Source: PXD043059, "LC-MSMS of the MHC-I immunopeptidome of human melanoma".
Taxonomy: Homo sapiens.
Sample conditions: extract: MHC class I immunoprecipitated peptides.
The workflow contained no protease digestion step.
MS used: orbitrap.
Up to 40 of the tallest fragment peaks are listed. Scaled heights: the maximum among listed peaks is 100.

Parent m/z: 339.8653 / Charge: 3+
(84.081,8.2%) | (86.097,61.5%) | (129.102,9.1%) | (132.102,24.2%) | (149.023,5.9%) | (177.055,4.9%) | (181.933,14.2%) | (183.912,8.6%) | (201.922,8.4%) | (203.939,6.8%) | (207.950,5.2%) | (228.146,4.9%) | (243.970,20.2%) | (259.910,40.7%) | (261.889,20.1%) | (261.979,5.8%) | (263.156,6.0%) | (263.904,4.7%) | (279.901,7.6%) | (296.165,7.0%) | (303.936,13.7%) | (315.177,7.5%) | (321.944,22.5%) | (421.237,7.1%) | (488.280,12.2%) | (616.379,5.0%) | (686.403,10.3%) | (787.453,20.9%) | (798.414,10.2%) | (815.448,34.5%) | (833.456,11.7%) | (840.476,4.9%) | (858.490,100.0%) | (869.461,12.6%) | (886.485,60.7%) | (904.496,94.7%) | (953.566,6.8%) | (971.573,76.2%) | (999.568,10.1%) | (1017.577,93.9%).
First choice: RASSKREAL [99%]
Calculated mass: 1016.5727 Da
Residues whose order the peaks leave open: R1-A2
Annotation: 858.490 is a8, 1017.577 is precursor, 86.097 is imm(L/I), 886.485 is b8, 815.448 is b7, 132.102 is y1, 787.453 is a7, 869.461 is b8-17, 488.280 is y4, 686.403 is b6, 798.414 is b7-17, 84.081 is imm(K-17), 315.177 is b3, 616.379 is y5, 228.146 is b2